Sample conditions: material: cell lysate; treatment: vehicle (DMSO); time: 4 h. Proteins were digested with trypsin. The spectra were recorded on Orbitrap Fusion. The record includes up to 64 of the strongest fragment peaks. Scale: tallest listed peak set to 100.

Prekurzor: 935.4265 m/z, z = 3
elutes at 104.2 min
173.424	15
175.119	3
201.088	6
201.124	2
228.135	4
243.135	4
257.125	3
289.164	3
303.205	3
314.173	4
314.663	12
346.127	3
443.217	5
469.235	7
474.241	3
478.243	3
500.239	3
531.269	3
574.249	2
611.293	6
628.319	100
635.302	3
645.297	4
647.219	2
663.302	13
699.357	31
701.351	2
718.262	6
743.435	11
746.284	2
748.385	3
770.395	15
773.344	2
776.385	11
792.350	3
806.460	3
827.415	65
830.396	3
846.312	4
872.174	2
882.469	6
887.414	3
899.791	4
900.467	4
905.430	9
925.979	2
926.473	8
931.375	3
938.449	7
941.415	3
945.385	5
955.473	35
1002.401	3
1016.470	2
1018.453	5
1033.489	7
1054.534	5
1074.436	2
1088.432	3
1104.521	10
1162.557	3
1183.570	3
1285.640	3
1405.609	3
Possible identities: {"AELEGYLEQAGDESEEVQGAAPGNANR": "very strong"}
Chemical formula: C115H178N34O48
Calculated mass: 2803.2533 Da
Error: +1.6 ppm
Cleavages seen: 20 of 26
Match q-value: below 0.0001
Source protein: PTS system, glucose-like IIB component (CLOSTASPAR_03144, C0D1K6)
Position in protein: 411-437
Organism: [Clostridium] asparagiforme
Precursor neutral mass: 2803.258 Da
Order taken from the database: A1-E2, G11-E13, S14-E16, N24-A25
Explained peaks:
173.424	15 ?
175.119	3 y1
201.088	6 b2
201.124	2 ?
228.135	4 internal-VQ
243.135	4 internal-EL
257.125	3 internal-QAG
289.164	3 y2
303.205	3 ?
314.173	4 b3
314.663	12 y6²⁺
346.127	3 internal-ESE
443.217	5 b4
469.235	7 ?
474.241	3 y4
478.243	3 y10²⁺
500.239	3 b5
531.269	3 y5
574.249	2 ?
611.293	6 y6-NH3
628.319	100 y6
635.302	3 a6
645.297	4 b6-H2O
647.219	2 ?
663.302	13 b6
699.357	31 y7
701.351	2 ?
718.262	6 ?
743.435	11 ?
746.284	2 ?
748.385	3 ?
770.395	15 y8
773.344	2 ?
776.385	11 b7
792.350	3 ?
806.460	3 ?
827.415	65 y9
830.396	3 ?
846.312	4 ?
872.174	2 ?
882.469	6 ?
887.414	3 b8-H2O
899.791	4 ?
900.467	4 ?
905.430	9 b8
925.979	2 ?
926.473	8 ?
931.375	3 ?
938.449	7 y10-NH3
941.415	3 y19-H2O²⁺
945.385	5 ?
955.473	35 y10
1002.401	3 ?
1016.470	2 b9-NH3
1018.453	5 ?
1033.489	7 b9
1054.534	5 y11
1074.436	2 ?
1088.432	3 ?
1104.521	10 b10
1162.557	3 ?
1183.570	3 ?
1285.640	3 ?
1405.609	3 b13